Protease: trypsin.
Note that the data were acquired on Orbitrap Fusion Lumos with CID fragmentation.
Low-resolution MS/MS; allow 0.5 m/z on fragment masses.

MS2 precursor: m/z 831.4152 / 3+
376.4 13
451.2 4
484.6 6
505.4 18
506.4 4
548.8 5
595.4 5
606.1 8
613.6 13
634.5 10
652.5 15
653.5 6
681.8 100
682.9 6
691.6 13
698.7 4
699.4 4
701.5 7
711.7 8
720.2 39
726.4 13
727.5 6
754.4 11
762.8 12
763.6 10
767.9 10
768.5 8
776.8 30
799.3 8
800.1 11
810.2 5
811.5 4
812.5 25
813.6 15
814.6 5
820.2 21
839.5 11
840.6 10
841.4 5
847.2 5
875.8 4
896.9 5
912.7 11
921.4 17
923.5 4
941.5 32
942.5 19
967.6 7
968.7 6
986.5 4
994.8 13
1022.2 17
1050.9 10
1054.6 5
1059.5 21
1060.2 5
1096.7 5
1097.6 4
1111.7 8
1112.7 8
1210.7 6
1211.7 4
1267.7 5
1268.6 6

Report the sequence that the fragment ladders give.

The precursor, m/z 831.4152 with charge state 3+, has neutral mass 2491.224 Da.

y series | from C-terminus | start H2O + H+ (19.018):
y1 376.4: +357.4 = K(+229.16)
y2 505.4: +129.0 = E
y3 652.5: +147.1 = F
y4 812.5: +160.0 = C(+57.02)
y5 941.5: +129.0 = E
y6 1054.6: +113.1 = L/I
y7 1111.7: +57.1 = G
Remaining mass between the last y ion and MH+: 1380.5 = a gap (residues unknown)

The b series goes from the N-terminus, and its starting value is a proton (1.007):
b 595.4: +594.4 = a gap (residues unknown)
b 726.4: +131.0 = M
b 839.5: +113.1 = L/I
b 967.6: +128.1 = Q
b 1096.7: +129.1 = E
b 1210.7: +114.0 = N
b 1267.7: +57.0 = G

b 1267.7 plus y 1111.7 differs from the neutral mass plus two protons by 113.8 = N

Reading, N- to C-terminus: [594.4]MLQENGNGLEC[Carbamidomethyl]FEK[TMT6plex] (unresolved stretches are given as masses). I and L are not distinguished.

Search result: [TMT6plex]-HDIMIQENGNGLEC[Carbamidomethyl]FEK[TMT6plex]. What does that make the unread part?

594.4: [TMT6plex]-HDI, 594.333 by calculation
The peptide's calculated mass is 2491.224 Da.

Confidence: firm
Identified fragments: 376.4 y1 | 505.4 y2 | 506.4 y2 iso1 | 595.4 b3 | 606.1 b8^2+ | 613.6 y8^2+ | 634.5 b9^2+ or y3-18 | 652.5 y3 | 653.5 y3 iso1 | 691.6 b10^2+ | 720.2 b11^2+ | 726.4 b4 | 727.5 b4 iso1 | 776.8 b12^2+ | 812.5 y4 | 813.6 y4 iso1 | 839.5 b5 | 923.5 y5-18 | 941.5 y5 | 942.5 y5 iso1 | 967.6 b6 | 994.8 b15^2+ | 1054.6 y6 | 1096.7 b7 | 1097.6 b7 iso1 | 1111.7 y7 | 1210.7 b8 | 1211.7 b8 iso1 | 1267.7 b9